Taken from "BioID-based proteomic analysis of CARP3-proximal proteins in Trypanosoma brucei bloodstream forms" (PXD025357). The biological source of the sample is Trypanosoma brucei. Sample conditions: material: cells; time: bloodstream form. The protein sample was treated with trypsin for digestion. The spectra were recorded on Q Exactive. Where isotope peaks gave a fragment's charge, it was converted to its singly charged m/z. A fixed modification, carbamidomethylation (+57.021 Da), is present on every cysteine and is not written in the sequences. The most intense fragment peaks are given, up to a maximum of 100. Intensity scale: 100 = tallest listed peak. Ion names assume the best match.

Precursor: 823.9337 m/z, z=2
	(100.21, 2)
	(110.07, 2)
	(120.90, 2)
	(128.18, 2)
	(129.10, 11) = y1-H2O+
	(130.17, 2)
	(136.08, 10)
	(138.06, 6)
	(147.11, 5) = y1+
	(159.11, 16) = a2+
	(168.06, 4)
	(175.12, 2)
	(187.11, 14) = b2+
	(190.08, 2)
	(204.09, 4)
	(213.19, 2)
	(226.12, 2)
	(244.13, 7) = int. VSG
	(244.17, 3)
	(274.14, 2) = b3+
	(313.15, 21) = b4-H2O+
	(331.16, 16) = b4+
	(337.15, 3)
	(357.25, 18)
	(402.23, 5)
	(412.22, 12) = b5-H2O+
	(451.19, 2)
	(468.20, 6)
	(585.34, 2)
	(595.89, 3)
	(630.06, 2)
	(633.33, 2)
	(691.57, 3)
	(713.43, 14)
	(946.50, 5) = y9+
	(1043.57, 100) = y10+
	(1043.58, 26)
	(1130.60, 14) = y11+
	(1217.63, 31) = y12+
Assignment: SVSGVSSPPTSSSLQVK
Certainty: 0.99
Chemical formula: C69H119N19O27
Monoisotopic mass: 1645.8523 Da
Intensity explained: 65%
Protein match: RanBP2-type domain-containing protein (Tb09.160.0670, Q38FX2)
Organism: Trypanosoma brucei